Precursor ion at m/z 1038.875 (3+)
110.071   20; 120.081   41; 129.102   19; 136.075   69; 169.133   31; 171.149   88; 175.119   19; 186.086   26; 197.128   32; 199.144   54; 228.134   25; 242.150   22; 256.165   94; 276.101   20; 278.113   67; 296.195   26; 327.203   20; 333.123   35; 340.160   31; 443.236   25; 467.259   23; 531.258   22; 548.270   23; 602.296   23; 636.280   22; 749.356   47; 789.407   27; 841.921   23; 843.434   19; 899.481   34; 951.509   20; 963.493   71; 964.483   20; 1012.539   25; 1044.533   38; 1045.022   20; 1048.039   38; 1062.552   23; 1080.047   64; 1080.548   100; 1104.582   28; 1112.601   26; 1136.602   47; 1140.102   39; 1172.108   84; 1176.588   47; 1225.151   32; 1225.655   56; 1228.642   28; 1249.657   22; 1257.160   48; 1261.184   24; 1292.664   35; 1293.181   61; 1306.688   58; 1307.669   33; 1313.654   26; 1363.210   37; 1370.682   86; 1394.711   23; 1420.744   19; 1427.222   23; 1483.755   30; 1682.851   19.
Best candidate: VVGAGM[+15.9949]AGLAIAYELAQIGHNVTILEM[+15.9949]QGR, probability 99%
PTMs: oxidation on M6 and oxidation on M27 | Molecular formula: C135H224N38O42S2 | Calculated monoisotopic mass: 3113.6002 Da | Share of listed intensity explained: 68% | Bond coverage: 20 of 29 | Observed mass: 3113.603 Da
Explained peaks: 175.119 is y1, 636.280 is y5, 749.356 is y6, 963.493 is y8, 1062.552 is y9, 1176.588 is y10, 1313.654 is y11, 1370.682 is y12, 1483.755 is y13, 1682.851 is y15, 841.921 is y15(2+), 1044.533 is y18(2+), 1080.047 is y19(2+), 1136.602 is y20(2+), 1172.108 is y21(2+), 1228.642 is y22(2+), 1257.160 is y23(2+), 1292.664 is y24(2+), 1394.711 is y26(2+), 199.144 is b2, 256.165 is b3, 327.203 is b4, 531.258 is b6, 602.296 is b7, 843.434 is b10, 443.236 is y4-64, 1112.601 is y10-64, 1249.657 is y11-64, 1306.688 is y12-64, 1140.102 is y21-64(2+), 467.259 is b6-64, 171.149 is a2, 186.086 is int. QG, 228.134 is int. VGA, 242.150 is int. QI, 276.101 is int. M[+15.9949]Q, 333.123 is int. M[+15.9949]QG, 110.071 is immonium H, 136.075 is immonium Y, 1080.548 is y19(2+) iso1

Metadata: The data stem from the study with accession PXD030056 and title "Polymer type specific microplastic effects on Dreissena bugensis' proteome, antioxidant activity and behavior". Sample organism: Dreissena rostriformis bugensis. The proteins were cleaved with trypsin. Mass spectrometer used: Q Exactive HF-X.